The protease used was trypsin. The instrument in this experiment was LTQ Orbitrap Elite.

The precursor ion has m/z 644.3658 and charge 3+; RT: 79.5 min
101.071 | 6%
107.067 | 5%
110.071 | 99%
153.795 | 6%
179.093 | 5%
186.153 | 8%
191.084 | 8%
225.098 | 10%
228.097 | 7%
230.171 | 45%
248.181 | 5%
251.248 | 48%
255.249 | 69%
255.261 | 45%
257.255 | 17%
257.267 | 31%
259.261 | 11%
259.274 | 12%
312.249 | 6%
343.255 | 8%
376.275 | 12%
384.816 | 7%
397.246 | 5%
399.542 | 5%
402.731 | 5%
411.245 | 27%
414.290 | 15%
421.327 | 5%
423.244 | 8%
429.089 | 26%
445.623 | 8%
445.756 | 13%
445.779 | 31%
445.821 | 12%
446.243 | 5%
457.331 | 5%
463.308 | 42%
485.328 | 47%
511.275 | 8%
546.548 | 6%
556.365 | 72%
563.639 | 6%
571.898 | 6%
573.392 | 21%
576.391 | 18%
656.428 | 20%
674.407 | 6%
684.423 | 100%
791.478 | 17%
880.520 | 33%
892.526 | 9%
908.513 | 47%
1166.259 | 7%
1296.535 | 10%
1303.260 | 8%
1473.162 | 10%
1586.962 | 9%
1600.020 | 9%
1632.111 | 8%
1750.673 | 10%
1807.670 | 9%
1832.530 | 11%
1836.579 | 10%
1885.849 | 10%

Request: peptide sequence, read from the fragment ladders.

In neutral form, the 3+ precursor at m/z 644.3658 has a mass of 1930.076 Da.

y series, read from the C-terminus, starting from water plus a proton (19.018):
y1 376.275: +357.257 = K(+229.16)
y2 463.308: +87.033 = S
y3 576.391: +113.083 = L/I
y 791.478: +215.087 = a gap, perhaps N + T, or Q + S
y 892.526: +101.048 = T
The whole peptide (MH+) lies 1038.56 above the last y ion, matching a gap, not read here

b series (read from the N-terminus; start 1.007, a proton):
b1 343.255: +342.248 = L/I with the terminal +229.16
b2 414.290: +71.035 = A
b3 485.328: +71.038 = A
b4 556.365: +71.037 = A
b5 684.423: +128.058 = Q
b7 908.513: +224.090 = a gap, perhaps H + S

The complement of y 892.526 lies 131.05 from b 908.513: M

From these steps alone: (+229.16)-LAAAQ<gap 224.090>MT<gap 215.087>LSK(+229.16). Read L as L or I.

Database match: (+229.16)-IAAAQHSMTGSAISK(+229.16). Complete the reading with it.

The gap of 224.090 is HS, calculated 224.091.
The gap of 215.087 is GSA, calculated 215.091.
Its calculated mass is 1930.071 Da, and the precursor gives 1930.076.

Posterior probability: 99%
Peak identities: b5 at 684.423, imm. H at 110.071, b4 at 556.365, b3 at 485.328, b7 at 908.513, cleaved tag at 230.171, y2 at 463.308, a7 at 880.520, b6^2 at 411.245, a5 at 656.428, y3 at 576.391, y6 at 791.478, b2 at 414.290, b7-18^2 at 445.756, y1 at 376.275, internal HS at 225.098, y7 at 892.526, b8-18^2 at 511.275, b1 at 343.255, imm. Q at 101.071, a3 at 457.331, b6-17^2 at 402.731, b7-17^2 at 446.243